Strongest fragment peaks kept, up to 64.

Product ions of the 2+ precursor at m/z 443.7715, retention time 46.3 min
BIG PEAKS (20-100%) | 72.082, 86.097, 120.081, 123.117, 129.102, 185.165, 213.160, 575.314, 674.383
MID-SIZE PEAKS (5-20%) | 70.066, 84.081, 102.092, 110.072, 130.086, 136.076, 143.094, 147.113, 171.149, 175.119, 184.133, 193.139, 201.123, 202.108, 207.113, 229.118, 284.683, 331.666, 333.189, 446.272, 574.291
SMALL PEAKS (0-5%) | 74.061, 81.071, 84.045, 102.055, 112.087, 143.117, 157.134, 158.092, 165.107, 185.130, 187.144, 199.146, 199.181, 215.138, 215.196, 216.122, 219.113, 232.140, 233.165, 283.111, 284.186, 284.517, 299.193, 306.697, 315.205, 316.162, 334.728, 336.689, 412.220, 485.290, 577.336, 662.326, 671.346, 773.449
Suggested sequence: IVVELTGR
P(correct): 0.99
Competing matches: none in contention
Explained intensity: 57%
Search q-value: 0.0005
Observed mass: 885.528 Da
Labelled peaks: 175.119: y1 +R | 232.140: y2 +G | 333.189: y3 +T | 446.272: y4 +L | 575.314: y5 +E | 674.383: y6 +V | 773.449: y7 +V | 213.160: b2 +IV | 158.092: y1-NH3 | 316.162: y3-NH3 | 185.165: a2 | 171.149: int(VV-CO) | 187.144: int(LT-CO) | 199.146: int(VV) | 201.123: int(VE-CO) | 215.138: int(LT) | 229.118: int(VE) | 72.082: imm(V) | 74.061: imm(T) | 84.045: imm(E-H2O) | 86.097: imm(L/I) | 102.055: imm(E) | 112.087: imm(R-NH3)

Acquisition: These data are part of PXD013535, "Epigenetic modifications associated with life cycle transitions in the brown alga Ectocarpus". The sample was sourced from Ectocarpus siliculosus. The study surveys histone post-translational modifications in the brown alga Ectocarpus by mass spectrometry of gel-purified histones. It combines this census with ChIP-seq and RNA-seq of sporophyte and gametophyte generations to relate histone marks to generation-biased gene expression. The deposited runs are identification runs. The sample: strain: Ec32; material: histones from isolated nuclei; extract: acid-extracted histones, SDS-PAGE gel band, protease digest. The sample was digested using trypsin. Run on Q Exactive HF-X, fragmented with HCD.